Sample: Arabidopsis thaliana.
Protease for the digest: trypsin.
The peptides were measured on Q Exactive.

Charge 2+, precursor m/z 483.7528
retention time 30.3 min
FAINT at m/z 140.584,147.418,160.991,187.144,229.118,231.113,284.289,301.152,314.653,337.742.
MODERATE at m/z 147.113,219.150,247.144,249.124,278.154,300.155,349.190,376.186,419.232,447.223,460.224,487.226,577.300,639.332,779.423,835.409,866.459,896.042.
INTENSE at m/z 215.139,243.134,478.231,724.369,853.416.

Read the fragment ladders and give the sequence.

The neutral mass calculated from the precursor m/z 483.7528 and charge 2+ is 965.491 Da.

Series: y; read from: C-terminus; start: water plus a proton (19.018):
y1 147.113: +128.095 = K
y2 278.154: +131.041 = M
y3 349.190: +71.036 = A
y4 478.231: +129.041 = E
y5 577.300: +99.069 = V
y6 724.369: +147.069 = F
y7 853.416: +129.047 = E
The whole peptide (MH+) lies 113.08 above the last y ion, matching L/I

We match the spectrum to LEFVEAMK, calculated mass 965.489 Da. The ladders do not distinguish L from I.

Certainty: confident, 99%
Annotated peaks: 147.113 [y1], 278.154 [y2], 349.190 [y3], 478.231 [y4], 577.300 [y5], 724.369 [y6], 853.416 [y7], 243.134 [b2], 460.224 [y4-H2O], 835.409 [y7-H2O], 215.139 [a2], 219.150 [internal FV-CO], 229.118 [internal VE], 247.144 [internal FV], 300.155 [internal VEA], 376.186 [internal EFV], 447.223 [internal FVEA]